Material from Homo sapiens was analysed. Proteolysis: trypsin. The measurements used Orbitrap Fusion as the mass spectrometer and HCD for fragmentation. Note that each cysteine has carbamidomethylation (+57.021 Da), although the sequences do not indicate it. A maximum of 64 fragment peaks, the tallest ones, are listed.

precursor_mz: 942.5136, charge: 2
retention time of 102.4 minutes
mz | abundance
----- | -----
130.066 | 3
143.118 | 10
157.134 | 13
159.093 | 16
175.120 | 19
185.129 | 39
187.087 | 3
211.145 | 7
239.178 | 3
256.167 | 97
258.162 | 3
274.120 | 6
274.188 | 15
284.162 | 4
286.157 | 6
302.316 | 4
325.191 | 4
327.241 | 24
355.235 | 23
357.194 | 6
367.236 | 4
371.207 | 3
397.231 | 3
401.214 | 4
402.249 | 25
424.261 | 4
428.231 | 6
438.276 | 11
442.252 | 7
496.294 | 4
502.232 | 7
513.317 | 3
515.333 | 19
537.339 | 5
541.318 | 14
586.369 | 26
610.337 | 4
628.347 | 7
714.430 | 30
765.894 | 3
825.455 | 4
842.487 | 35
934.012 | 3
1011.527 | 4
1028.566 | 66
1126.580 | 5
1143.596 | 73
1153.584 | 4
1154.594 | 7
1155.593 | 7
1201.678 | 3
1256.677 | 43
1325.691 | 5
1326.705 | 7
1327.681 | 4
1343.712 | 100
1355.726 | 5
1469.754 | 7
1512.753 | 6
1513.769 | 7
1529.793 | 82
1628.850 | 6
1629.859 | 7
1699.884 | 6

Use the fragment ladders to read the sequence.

The precursor is at m/z 942.5136, its charge is 2+, and its neutral mass is 1883.013 Da.

y-ion ladder, read starting at the C-terminus, from H2O plus a proton (19.018):
y1 175.120: +156.102 = R
y2 274.188: +99.068 = V
y3 402.249: +128.061 = Q
y4 515.333: +113.084 = L/I
y5 586.369: +71.036 = A
y6 714.430: +128.061 = Q
y7 842.487: +128.057 = Q
y8 1028.566: +186.079 = W
y9 1143.596: +115.030 = D
y10 1256.677: +113.081 = L/I
y11 1343.712: +87.035 = S
y12 1529.793: +186.081 = W
y13 1628.850: +99.057 = V
y14 1699.884: +71.034 = A
MH+ minus the last y ion: 184.14 = perhaps A + L/I (order unknown)

b series | from N-terminus | start H+ (1.007):
b2 185.129: +184.122 = perhaps A + L/I (order unknown)
b3 256.167: +71.038 = A
b4 355.235: +99.068 = V
b5 541.318: +186.083 = W
b6 628.347: +87.029 = S

What the steps support is [184.122 Da]AVWSLDWQQALQVR; they leave the rest open. L stands for leucine or isoleucine, which have the same mass.

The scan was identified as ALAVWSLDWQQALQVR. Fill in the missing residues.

- AL: calculated 184.121, observed 184.122
The whole peptide comes to 1883.005 Da, against 1883.013 measured.

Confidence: almost certain, 99%
What each peak is: y11 = 1343.712; b3 = 256.167; y12 = 1529.793; y9 = 1143.596; y8 = 1028.566; y10 = 1256.677; b2 = 185.129; y7 = 842.487; y6 = 714.430; y5 = 586.369; y3 = 402.249; a4 = 327.241; b4 = 355.235; y1 = 175.120; y4 = 515.333; imm. W = 159.093; y2 = 274.188; b5 = 541.318; a2 = 157.134; b6 = 628.347; y13 isotope = 1629.859; internal WSLD = 502.232; y11-H2O isotope = 1326.705; y12-NH3 isotope = 1513.769; y12-NH3 = 1512.753; internal AVW = 357.194; y13 = 1628.850; internal WS = 274.120; internal VW = 286.157; y14 = 1699.884; y11-H2O = 1325.691; y7-NH3 = 825.455; b6-H2O = 610.337; a5 = 513.317; internal VW-CO = 258.162